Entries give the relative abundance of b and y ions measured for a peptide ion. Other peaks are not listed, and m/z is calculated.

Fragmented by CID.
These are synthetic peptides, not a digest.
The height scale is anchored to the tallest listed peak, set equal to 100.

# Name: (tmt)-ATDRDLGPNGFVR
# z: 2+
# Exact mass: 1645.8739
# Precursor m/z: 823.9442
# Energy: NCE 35
|| mass || rel_int || Ion ||
|| 274.187 || 3 || y2 ||
|| 301.207 || 4 || b1 ||
|| 345.190 || 2 || y6(2+) ||
|| 373.701 || 1 || y7(2+) ||
|| 402.255 || 4 || b2 ||
|| 430.243 || 2 || y8(2+) ||
|| 478.277 || 5 || y4 ||
|| 479.761 || 2 || b7(2+) ||
|| 517.282 || 67 || b3 ||
|| 565.807 || 58 || y10(2+) ||
|| 585.309 || 2 || b9(2+) ||
|| 592.320 || 2 || y5 ||
|| 613.820 || 4 || b10(2+) ||
|| 623.320 || 5 || y11(2+) ||
|| 673.383 || 26 || b4 ||
|| 687.354 || 25 || b11(2+) ||
|| 689.373 || 6 || y6 ||
|| 736.888 || 38 || b12(2+) ||
|| 746.394 || 53 || y7 ||
|| 788.410 || 96 || b5 ||
|| 859.478 || 100 || y8 ||
|| 901.494 || 5 || b6 ||
|| 958.516 || 8 || b7 ||
|| 974.505 || 22 || y9 ||
|| 1130.607 || 27 || y10 ||
|| 1169.611 || 5 || b9 ||
|| 1226.633 || 1 || b10 ||
|| 1346.681 || 2 || y12 ||
|| 1373.701 || 2 || b11 ||
|| 1472.770 || 15 || b12 ||
END

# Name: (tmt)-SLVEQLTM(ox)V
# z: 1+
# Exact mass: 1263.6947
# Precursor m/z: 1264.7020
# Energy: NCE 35
|| mass || rel_int || Ion ||
|| 430.286 || 8 || b2 ||
|| 529.355 || 21 || b3 ||
|| 658.397 || 37 || b4 ||
|| 786.456 || 71 || b5 ||
|| 899.540 || 100 || b6 ||
|| 948.507 || 1 || y8 ||
|| 1000.588 || 84 || b7 ||
|| 1147.623 || 40 || b8 ||
END

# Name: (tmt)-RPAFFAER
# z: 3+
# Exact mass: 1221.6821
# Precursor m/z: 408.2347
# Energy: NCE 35
|| mass || rel_int || Ion ||
|| 175.119 || 20 || y1 ||
|| 193.639 || 3 || b1(2+) ||
|| 261.637 || 3 || y4(2+) ||
|| 277.684 || 3 || b3(2+) ||
|| 304.162 || 3 || y2 ||
|| 335.171 || 2 || y5(2+) ||
|| 351.218 || 17 || b4(2+) ||
|| 370.690 || 7 || y6(2+) ||
|| 375.199 || 18 || y3 ||
|| 386.271 || 10 || b1 ||
|| 419.216 || 2 || y7(2+) ||
|| 424.753 || 11 || b5(2+) ||
|| 460.271 || 24 || b6(2+) ||
|| 522.267 || 22 || y4 ||
|| 524.792 || 100 || b7(2+) ||
|| 554.361 || 1 || b3 ||
|| 669.336 || 7 || y5 ||
|| 740.373 || 1 || y6 ||
|| 837.425 || 4 || y7 ||
|| 919.535 || 1 || b6 ||
END

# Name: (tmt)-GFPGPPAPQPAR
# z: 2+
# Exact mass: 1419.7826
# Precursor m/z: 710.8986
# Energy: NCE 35
|| mass || rel_int || Ion ||
|| 287.192 || 19 || b1 ||
|| 343.209 || 4 || y3 ||
|| 417.235 || 3 || y8(2+) ||
|| 434.260 || 40 || b2 ||
|| 531.313 || 2 || b3 ||
|| 567.806 || 2 || y11(2+) ||
|| 568.320 || 11 || y5 ||
|| 588.334 || 13 || b4 ||
|| 639.357 || 1 || y6 ||
|| 685.387 || 1 || b5 ||
|| 736.410 || 5 || y7 ||
|| 833.463 || 14 || y8 ||
|| 853.477 || 19 || b7 ||
|| 890.484 || 8 || y9 ||
|| 987.537 || 100 || y10 ||
|| 1078.588 || 13 || b9 ||
|| 1134.605 || 4 || y11 ||
|| 1246.678 || 5 || b11 ||
END

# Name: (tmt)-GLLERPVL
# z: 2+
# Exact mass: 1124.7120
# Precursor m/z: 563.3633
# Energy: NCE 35
|| mass || rel_int || Ion ||
|| 231.170 || 1 || y2 ||
|| 242.666 || 1 || y4(2+) ||
|| 287.192 || 6 || b1 ||
|| 328.223 || 7 || y3 ||
|| 400.276 || 100 || b2 ||
|| 420.271 || 1 || y7(2+) ||
|| 448.282 || 8 || b6(2+) ||
|| 484.324 || 78 || y4 ||
|| 497.816 || 81 || b7(2+) ||
|| 513.360 || 28 || b3 ||
|| 613.367 || 6 || y5 ||
|| 642.402 || 35 || b4 ||
|| 726.451 || 11 || y6 ||
|| 798.503 || 11 || b5 ||
|| 839.535 || 5 || y7 ||
|| 895.556 || 1 || b6 ||
|| 994.625 || 3 || b7 ||
END

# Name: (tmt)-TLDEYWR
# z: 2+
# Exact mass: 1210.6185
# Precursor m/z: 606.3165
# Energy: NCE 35
|| mass || rel_int || Ion ||
|| 175.119 || 3 || y1 ||
|| 327.156 || 3 || y4(2+) ||
|| 331.218 || 5 || b1 ||
|| 361.198 || 2 || y2 ||
|| 444.302 || 4 || b2 ||
|| 524.262 || 31 || y3 ||
|| 559.329 || 100 || b3 ||
|| 653.304 || 87 || y4 ||
|| 688.371 || 33 || b4 ||
|| 768.331 || 5 || y5 ||
|| 851.435 || 32 || b5 ||
|| 881.415 || 7 || y6 ||
|| 1037.514 || 15 || b6 ||
END

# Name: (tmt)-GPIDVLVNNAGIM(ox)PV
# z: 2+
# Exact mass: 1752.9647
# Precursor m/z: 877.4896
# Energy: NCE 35
|| mass || rel_int || Ion ||
|| 362.174 || 33 || y3 ||
|| 475.258 || 3 || y4 ||
|| 497.328 || 7 || b3 ||
|| 532.280 || 7 || y5 ||
|| 603.317 || 15 || y6 ||
|| 612.355 || 31 || b4 ||
|| 711.424 || 21 || b5 ||
|| 717.360 || 11 || y7 ||
|| 824.508 || 28 || b6 ||
|| 831.403 || 32 || y8 ||
|| 923.576 || 72 || b7 ||
|| 930.471 || 10 || y9 ||
|| 1037.619 || 24 || b8 ||
|| 1043.555 || 13 || y10 ||
|| 1142.624 || 1 || y11 ||
|| 1151.662 || 28 || b9 ||
|| 1222.699 || 51 || b10 ||
|| 1257.651 || 3 || y12 ||
|| 1279.721 || 14 || b11 ||
|| 1392.805 || 76 || b12 ||
|| 1539.840 || 100 || b13 ||
END

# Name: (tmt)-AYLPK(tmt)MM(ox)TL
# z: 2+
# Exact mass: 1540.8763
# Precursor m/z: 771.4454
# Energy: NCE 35
|| mass || rel_int || Ion ||
|| 301.207 || 32 || b1 ||
|| 380.185 || 2 || y3 ||
|| 464.271 || 52 || b2 ||
|| 483.272 || 3 || y6(2+) ||
|| 511.225 || 8 || y4 ||
|| 516.336 || 16 || b5(2+) ||
|| 539.814 || 3 || y7(2+) ||
|| 577.355 || 100 || b3 ||
|| 581.857 || 39 || b6(2+) ||
|| 621.345 || 4 || y8(2+) ||
|| 655.374 || 36 || b7(2+) ||
|| 674.407 || 20 || b4 ||
|| 705.898 || 45 || b8(2+) ||
|| 868.483 || 2 || y5 ||
|| 965.536 || 97 || y6 ||
|| 1031.665 || 5 || b5 ||
|| 1078.620 || 21 || y7 ||
|| 1162.706 || 3 || b6 ||
|| 1241.683 || 21 || y8 ||
END

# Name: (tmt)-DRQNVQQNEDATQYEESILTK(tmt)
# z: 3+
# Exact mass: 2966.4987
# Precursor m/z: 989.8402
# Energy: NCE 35
|| mass || rel_int || Ion ||
|| 345.197 || 9 || b1 ||
|| 372.204 || 3 || b4(2+) ||
|| 376.276 || 21 || y1 ||
|| 421.738 || 1 || b5(2+) ||
|| 477.323 || 30 || y2 ||
|| 485.767 || 6 || b6(2+) ||
|| 501.298 || 1 || b2 ||
|| 549.796 || 6 || b7(2+) ||
|| 590.407 || 55 || y3 ||
|| 606.818 || 7 || b8(2+) ||
|| 629.357 || 3 || b3 ||
|| 670.369 || 1 || y9(2+) ||
|| 671.339 || 18 || b9(2+) ||
|| 703.492 || 19 || y4 ||
|| 720.893 || 3 || y10(2+) ||
|| 728.853 || 90 || b10(2+) ||
|| 743.400 || 6 || b4 ||
|| 756.411 || 4 || y11(2+) ||
|| 764.371 || 13 || b11(2+) ||
|| 790.524 || 36 || y5 ||
|| 814.895 || 18 || b12(2+) ||
|| 842.468 || 10 || b5 ||
|| 878.924 || 28 || b13(2+) ||
|| 919.566 || 34 || y6 ||
|| 935.468 || 100 || y14(2+) ||
|| 960.456 || 37 || b14(2+) ||
|| 970.527 || 18 || b6 ||
|| 1024.977 || 45 || b15(2+) ||
|| 1048.609 || 30 || y7 ||
|| 1063.526 || 4 || y16(2+) ||
|| 1089.499 || 37 || b16(2+) ||
|| 1098.585 || 7 || b7 ||
|| 1133.015 || 30 || b17(2+) ||
|| 1170.082 || 4 || y18(2+) ||
|| 1189.557 || 58 || b18(2+) ||
|| 1211.672 || 27 || y8 ||
|| 1212.628 || 16 || b8 ||
|| 1234.111 || 1 || y19(2+) ||
|| 1246.099 || 67 || b19(2+) ||
|| 1296.622 || 19 || b20(2+) ||
|| 1312.162 || 36 || y20(2+) ||
|| 1339.731 || 7 || y9 ||
|| 1341.671 || 6 || b9 ||
|| 1440.778 || 10 || y10 ||
|| 1456.698 || 15 || b10 ||
|| 1511.815 || 33 || y11 ||
|| 1527.735 || 4 || b11 ||
|| 1626.842 || 6 || y12 ||
|| 1628.783 || 4 || b12 ||
|| 1755.885 || 1 || y13 ||
|| 1756.841 || 3 || b13 ||
|| 1869.928 || 1 || y14 ||
|| 1919.905 || 1 || b14 ||
END

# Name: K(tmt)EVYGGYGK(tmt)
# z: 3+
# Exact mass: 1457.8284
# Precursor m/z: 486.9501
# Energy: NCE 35
|| mass || rel_int || Ion ||
|| 293.692 || 2 || b3(2+) ||
|| 298.684 || 17 || y3(2+) ||
|| 327.195 || 8 || y4(2+) ||
|| 355.705 || 15 || y5(2+) ||
|| 375.223 || 5 || b4(2+) ||
|| 376.276 || 18 || y1 ||
|| 403.734 || 12 || b5(2+) ||
|| 432.245 || 32 || b6(2+) ||
|| 433.297 || 100 || y2 ||
|| 437.237 || 12 || y6(2+) ||
|| 513.776 || 94 || b7(2+) ||
|| 542.287 || 17 || b8(2+) ||
|| 586.376 || 12 || b3 ||
|| 596.361 || 15 || y3 ||
|| 653.382 || 14 || y4 ||
|| 710.403 || 7 || y5 ||
|| 749.440 || 11 || b4 ||
|| 806.461 || 4 || b5 ||
|| 863.482 || 6 || b6 ||
END

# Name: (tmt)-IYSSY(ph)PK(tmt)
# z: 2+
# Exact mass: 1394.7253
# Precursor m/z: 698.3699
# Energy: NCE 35
|| mass || rel_int || Ion ||
|| 343.254 || 73 || b1 ||
|| 376.276 || 17 || y1 ||
|| 473.328 || 95 || y2 ||
|| 506.318 || 77 || b2 ||
|| 527.246 || 1 || y6(2+) ||
|| 593.350 || 42 || b3 ||
|| 680.382 || 91 || b4 ||
|| 716.358 || 10 || y3 ||
|| 803.390 || 42 || y4 ||
|| 890.422 || 74 || y5 ||
|| 923.411 || 29 || b5 ||
|| 1020.464 || 6 || b6 ||
|| 1053.486 || 100 || y6 ||
END